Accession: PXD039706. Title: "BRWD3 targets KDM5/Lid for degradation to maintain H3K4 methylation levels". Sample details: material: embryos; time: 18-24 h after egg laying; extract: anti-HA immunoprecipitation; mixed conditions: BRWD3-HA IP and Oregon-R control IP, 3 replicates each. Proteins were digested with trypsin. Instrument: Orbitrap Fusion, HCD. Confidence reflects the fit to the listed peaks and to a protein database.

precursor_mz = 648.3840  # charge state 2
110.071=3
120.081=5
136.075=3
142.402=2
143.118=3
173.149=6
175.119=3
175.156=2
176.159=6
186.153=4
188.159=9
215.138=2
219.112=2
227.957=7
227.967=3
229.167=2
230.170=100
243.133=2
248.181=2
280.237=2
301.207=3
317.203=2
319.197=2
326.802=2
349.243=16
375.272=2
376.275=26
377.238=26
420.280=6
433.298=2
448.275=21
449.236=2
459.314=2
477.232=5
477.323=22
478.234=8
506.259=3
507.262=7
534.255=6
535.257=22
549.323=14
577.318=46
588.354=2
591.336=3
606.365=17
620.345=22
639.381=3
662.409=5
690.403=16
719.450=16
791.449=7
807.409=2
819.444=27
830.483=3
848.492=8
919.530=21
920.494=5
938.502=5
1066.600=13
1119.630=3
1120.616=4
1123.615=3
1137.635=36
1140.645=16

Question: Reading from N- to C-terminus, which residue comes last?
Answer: Residue: lysine (K).

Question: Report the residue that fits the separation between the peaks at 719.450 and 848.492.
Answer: Gap 129.042: glutamate (E), residue mass 129.043.

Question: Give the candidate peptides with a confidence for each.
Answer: (+229.16)-FAELETK(+229.16)
ID confidence: 0.99

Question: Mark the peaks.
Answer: 376.275 y1, 477.323 y2, 606.365 y3, 719.450 y4, 848.492 y5, 919.530 y6, 377.238 b1, 448.275 b2, 577.318 b3, 690.403 b4, 819.444 b5, 920.494 b6, 459.314 y2-H2O, 588.354 y3-H2O, 830.483 y5-H2O, 349.243 a1, 420.280 a2, 549.323 a3, 662.409 a4, 791.449 a5, 639.381 prec-H2O++, 215.138 int. EL-CO, 243.133 int. EL, 120.081 Imm-F, 230.170 intact tag

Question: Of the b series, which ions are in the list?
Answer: b1, b2, b3, b4, b5 and b6.